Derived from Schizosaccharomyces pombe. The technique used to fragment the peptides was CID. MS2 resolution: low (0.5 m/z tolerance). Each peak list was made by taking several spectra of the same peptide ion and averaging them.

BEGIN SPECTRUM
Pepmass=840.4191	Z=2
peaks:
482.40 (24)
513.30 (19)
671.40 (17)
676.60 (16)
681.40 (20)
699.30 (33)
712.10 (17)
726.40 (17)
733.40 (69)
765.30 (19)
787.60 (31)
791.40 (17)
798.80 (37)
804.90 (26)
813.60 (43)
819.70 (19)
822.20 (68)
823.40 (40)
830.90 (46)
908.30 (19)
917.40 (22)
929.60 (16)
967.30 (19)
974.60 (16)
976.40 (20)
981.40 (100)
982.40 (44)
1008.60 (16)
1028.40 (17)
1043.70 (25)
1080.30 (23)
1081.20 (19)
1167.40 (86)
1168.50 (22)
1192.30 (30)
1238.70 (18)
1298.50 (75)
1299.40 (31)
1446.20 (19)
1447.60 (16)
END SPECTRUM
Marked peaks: b6 = 513.30, b8 = 699.30, y7 = 733.40, a11 = 976.40, y9 = 981.40, y9 13C = 982.40, y10 = 1080.30, y10 13C = 1081.20, y11 = 1167.40, y11 13C = 1168.50, y12 = 1298.50, y12 13C = 1299.40
Rank 1: GPGAVMSVFTGDVEVSK
Confidence: fairly high
Modified residues: none | Molecular formula: C73H118N18O25S | Theoretical neutral mass: 1678.8236 Da | Matched intensity: 44% | Source protein: Cystathionine beta-lyase (str3, O94350) | Order not fixed by the main ion series: G1-V5, F9-T10, G11-K17